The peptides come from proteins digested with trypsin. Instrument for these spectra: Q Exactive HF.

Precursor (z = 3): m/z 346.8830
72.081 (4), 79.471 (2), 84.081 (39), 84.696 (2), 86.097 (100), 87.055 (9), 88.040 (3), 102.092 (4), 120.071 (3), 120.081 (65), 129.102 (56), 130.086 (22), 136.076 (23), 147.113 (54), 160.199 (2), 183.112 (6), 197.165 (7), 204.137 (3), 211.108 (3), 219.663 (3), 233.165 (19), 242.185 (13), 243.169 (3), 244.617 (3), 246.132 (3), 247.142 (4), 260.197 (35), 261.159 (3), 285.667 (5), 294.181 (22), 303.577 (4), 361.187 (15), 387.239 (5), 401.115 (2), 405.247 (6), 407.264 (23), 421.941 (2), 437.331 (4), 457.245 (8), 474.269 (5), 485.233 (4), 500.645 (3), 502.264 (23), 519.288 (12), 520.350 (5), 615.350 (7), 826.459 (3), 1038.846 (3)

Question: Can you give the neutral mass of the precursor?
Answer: Subtract 1.00728 from the m/z and multiply the result by 3: 1037.627 Da.

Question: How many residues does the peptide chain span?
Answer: It has 8 residues.

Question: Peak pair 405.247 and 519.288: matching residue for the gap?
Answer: The spacing of 114.041 matches asparagine (N), whose residue mass is 114.043.

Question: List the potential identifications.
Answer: {"KLYNLFLK": "99%"}

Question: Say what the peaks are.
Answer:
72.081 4 unassigned
79.471 2 unassigned
84.081 39 imm K-NH3
84.696 2 unassigned
86.097 100 imm L/I
87.055 9 imm N
88.040 3 unassigned
102.092 4 unassigned
120.071 3 unassigned
120.081 65 imm F
129.102 56 y1-H2O
130.086 22 y1-NH3
136.076 23 imm Y
147.113 54 y1
160.199 2 unassigned
183.112 6 unassigned
197.165 7 unassigned
204.137 3 y3^2+
211.108 3 unassigned
219.663 3 unassigned
233.165 19 LF-CO internal
242.185 13 b2
243.169 3 y2-NH3
244.617 3 unassigned
246.132 3 unassigned
247.142 4 unassigned
260.197 35 y2
261.159 3 LF internal
285.667 5 unassigned
294.181 22 unassigned
303.577 4 unassigned
361.187 15 unassigned
387.239 5 b3-H2O
401.115 2 unassigned
405.247 6 b3
407.264 23 y3
421.941 2 unassigned
437.331 4 unassigned
457.245 8 unassigned
474.269 5 unassigned
485.233 4 unassigned
500.645 3 unassigned
502.264 23 b4-NH3
519.288 12 b4
520.350 5 y4
615.350 7 b5-NH3
826.459 3 unassigned
1038.846 3 unassigned

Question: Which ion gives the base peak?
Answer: It is imm L/I at m/z 86.097: the immonium ion of leucine or isoleucine.